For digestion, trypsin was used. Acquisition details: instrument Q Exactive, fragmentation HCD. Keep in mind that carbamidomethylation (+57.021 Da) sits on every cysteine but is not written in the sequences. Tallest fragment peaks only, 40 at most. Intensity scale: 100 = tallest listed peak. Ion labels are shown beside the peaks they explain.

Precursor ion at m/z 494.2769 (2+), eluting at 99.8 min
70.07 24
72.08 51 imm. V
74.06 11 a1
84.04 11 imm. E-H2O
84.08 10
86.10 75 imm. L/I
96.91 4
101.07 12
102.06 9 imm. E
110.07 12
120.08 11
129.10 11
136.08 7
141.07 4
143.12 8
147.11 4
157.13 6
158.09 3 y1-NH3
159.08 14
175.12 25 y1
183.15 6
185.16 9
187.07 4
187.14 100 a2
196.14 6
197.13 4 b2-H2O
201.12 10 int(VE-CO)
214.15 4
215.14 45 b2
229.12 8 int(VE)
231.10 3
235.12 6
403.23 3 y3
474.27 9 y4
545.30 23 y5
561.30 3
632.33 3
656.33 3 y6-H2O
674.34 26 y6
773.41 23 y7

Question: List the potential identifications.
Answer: TLVEAALDR - 99%

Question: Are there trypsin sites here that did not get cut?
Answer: No site was missed.